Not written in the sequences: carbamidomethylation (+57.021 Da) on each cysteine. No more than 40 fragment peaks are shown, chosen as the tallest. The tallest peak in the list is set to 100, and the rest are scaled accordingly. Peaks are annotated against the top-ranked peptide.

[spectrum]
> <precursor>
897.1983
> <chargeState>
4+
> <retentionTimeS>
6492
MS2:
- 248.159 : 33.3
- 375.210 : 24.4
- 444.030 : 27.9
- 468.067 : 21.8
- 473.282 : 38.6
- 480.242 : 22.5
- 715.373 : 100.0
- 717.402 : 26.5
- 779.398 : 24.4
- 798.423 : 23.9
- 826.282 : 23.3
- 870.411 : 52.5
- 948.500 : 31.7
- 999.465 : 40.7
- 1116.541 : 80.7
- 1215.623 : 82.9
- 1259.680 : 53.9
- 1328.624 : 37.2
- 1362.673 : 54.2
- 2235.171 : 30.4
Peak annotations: 248.159 [y2 +TK], 870.411 [y8], 999.465 [y9 +E], 1328.624 [y12 +TDI], 1116.541 [b12], 1215.623 [b13 +V], 1362.673 [b14 +F]
Plausible peptides: {"KGDLIETSGTGGVFPEGLTIGEVTDIESDSYGLTK": "60%", "none of these": "40%"}
Precursor neutral mass: 3584.764 Da

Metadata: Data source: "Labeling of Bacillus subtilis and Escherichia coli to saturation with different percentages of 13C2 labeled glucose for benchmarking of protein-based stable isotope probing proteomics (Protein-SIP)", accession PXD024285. The study's record names Escherichia coli and Bacillus subtilis subsp. subtilis 6051-HGW. Recorded for this sample: strain: ATCC 6051; material: cells; medium: Bacillus minimal medium with glucose; treatment: glucose-2-13C labeling; dose: 0% 13C2 glucose (natural abundance). Peptides were produced with trypsin as the protease. Instrument and fragmentation method: Q Exactive Plus, HCD.